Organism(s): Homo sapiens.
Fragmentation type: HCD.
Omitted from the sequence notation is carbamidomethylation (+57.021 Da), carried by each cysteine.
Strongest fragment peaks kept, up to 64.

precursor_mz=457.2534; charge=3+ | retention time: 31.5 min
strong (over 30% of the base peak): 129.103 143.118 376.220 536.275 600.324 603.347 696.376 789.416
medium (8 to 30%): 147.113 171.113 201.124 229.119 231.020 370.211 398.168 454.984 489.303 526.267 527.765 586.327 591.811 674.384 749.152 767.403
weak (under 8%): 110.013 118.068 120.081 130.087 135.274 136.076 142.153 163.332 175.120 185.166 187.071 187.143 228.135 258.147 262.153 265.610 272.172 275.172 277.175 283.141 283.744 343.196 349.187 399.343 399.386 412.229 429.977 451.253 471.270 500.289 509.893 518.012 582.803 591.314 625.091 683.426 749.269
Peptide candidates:
1) GLKPGQDANLTQK [99%]
Mods: none | Theoretical neutral mass: 1368.7361 Da | Matched intensity: 72% | Bonds covered: 9 of 12 | Order taken from the database: G1-L2, P4-Q6
Annotation:
y1 +K	147.113
y2 +Q	275.172
y3 +T	376.220
y4 +L	489.303
y5 +N	603.347
y6 +A	674.384
y7 +D	789.416
y10++ +PGQ	536.275
y11++ +K	600.324
b2 +GL	171.113
b7	696.376
b8 +A	767.403
y1-H2O	129.103
y1-NH3	130.087
y2-NH3	258.147
y5-NH3	586.327
y10-NH3++	527.765
y11-H2O++	591.314
y11-NH3++	591.811
a2	143.118
prec-H2O+++	451.253
DA internal	187.071
NL internal	228.135
PGQ internal	283.141
LTQ internal	343.196
PGQD internal	398.168